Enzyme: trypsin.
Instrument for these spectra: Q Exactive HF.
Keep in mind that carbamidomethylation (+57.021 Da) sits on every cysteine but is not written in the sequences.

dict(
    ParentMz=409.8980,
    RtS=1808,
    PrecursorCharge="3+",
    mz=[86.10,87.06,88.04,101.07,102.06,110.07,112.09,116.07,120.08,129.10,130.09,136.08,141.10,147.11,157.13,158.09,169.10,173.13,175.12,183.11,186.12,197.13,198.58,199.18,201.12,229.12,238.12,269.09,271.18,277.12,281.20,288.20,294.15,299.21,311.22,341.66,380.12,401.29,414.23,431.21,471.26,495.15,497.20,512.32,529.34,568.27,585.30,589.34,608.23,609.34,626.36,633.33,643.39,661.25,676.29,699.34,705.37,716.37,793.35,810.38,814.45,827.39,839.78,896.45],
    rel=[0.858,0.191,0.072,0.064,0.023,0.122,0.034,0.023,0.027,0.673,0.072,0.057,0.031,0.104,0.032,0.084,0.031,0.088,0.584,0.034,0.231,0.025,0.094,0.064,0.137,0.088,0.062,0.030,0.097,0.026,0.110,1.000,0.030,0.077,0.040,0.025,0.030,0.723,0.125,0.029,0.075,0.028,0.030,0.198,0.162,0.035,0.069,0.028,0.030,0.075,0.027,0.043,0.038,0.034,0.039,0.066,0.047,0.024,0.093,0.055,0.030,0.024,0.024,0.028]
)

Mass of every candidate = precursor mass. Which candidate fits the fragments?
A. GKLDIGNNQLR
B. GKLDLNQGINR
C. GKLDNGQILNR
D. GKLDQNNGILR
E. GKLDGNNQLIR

Choice E (GKLDGNNQLIR).

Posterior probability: 99%
Fragment matches:
175.12  y1
288.20  y2
401.29  y3
529.34  y4
643.39  y5
814.45  y7
186.12  b2
299.21  b3
414.23  b4
471.26  b5
585.30  b6
699.34  b7
158.09  y1-NH3
271.18  y2-NH3
512.32  y4-NH3
626.36  y5-NH3
169.10  b2-NH3
281.20  b3-H2O
141.10  b3-H2O 2+
568.27  b6-NH3
341.66  b7-NH3 2+
810.38  b8-NH3
201.12  LD-CO internal
229.12  LD internal
86.10  imm(L/I)
87.06  imm(N)
88.04  imm(D)
101.07  imm(Q)
112.09  imm(R-NH3)